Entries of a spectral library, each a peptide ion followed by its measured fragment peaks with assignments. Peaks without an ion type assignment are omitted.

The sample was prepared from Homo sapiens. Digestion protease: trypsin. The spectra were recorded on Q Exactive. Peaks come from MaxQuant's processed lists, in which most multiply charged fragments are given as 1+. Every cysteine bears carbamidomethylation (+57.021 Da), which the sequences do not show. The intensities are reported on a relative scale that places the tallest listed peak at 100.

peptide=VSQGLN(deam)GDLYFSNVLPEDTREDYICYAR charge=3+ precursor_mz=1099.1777
273.119 | 9 "int. SQG"
288.082 | 5 "int. N(deam)GD"
297.156 | 2 "b3-H2O"
299.170 | 1 "int. QGL"
372.188 | 5 "b4"
386.202 | 2 "int. SQGL"
401.167 | 2 "int. LN(deam)GD"
457.278 | 1 "a5"
468.245 | 1 "b5-NH3"
485.269 | 1 "b5"
536.236 | 1 "y8-H2O++"
623.292 | 1 "y9++"
835.858 | 1 "y13-NH3++"
1116.011 | 2 "y18-NH3++"
1262.609 | 11 "y20++"
1340.109 | 2 "y22-NH3++"
1346.615 | 33 "y10"
1397.113 | 2 "y23-H2O++"
1478.664 | 2 "b14-NH3"
1491.195 | 9 "y25++"
1495.720 | 8 "b14"
1687.736 | 51 "y13"
1800.824 | 23 "y14"
2013.939 | 15 "y16"
2100.967 | 26 "y17"
2248.041 | 49 "y18"
2411.101 | 42 "y19"
2639.211 | 17 "y21"
2696.234 | 47 "y22"
2793.242 | 13 "y23-H2O"
2811.257 | 100 "y23"
2924.345 | 13 "y24"
2981.354 | 27 "y25"
Posterior probability: 0.98